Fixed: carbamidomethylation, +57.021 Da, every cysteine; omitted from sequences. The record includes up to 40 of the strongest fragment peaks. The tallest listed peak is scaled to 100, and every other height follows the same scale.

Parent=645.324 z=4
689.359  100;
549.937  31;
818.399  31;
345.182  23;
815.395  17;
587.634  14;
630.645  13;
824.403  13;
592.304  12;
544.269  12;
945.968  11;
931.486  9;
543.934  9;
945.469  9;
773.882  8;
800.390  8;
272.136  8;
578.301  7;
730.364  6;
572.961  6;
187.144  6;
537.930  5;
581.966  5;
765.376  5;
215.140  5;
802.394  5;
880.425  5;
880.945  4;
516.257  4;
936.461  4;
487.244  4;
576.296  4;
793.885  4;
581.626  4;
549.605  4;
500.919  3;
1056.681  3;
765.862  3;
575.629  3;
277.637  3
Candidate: DRRN[Deamidated]ESDKKSIESTIEPSSRTAA (0.55); else DRR[Deamidated]NESDKKSIESTIEPSSRTAA (0.15)
Fragment annotation (best match): {"187.144": "int TI-CO", "215.140": "int TI", "272.136": "b2+", "345.182": "y7++", "487.244": "b12+++", "516.257": "b13+++", "549.937": "b14+++", "587.634": "b15+++", "592.304": "y6+", "630.645": "b16+++", "689.359": "y7+", "730.364": "b12++", "773.882": "b13++", "800.390": "y8-H2O+", "815.395": "b14-H2O++", "818.399": "y8+", "824.403": "b14++", "880.945": "b15++", "931.486": "y9+", "936.461": "b16-H2O++", "945.469": "b16++", "945.968": "b16++ iso1"}

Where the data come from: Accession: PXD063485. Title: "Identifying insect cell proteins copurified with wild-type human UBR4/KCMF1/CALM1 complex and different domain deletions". organism=Trichoplusia ni. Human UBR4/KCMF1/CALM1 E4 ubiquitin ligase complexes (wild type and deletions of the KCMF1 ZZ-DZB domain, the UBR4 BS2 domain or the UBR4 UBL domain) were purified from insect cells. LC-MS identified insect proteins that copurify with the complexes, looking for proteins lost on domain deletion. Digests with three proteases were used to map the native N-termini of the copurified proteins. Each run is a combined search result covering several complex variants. Sample conditions: strain: High Five cells; material: purified recombinant human UBR4/KCMF1/CALM1 complex with copurified insect proteins; extract: HisTrap affinity and size-exclusion purification. Digestion was done with Asp-N. Spectra were recorded on Orbitrap Exploris 480 using HCD fragmentation.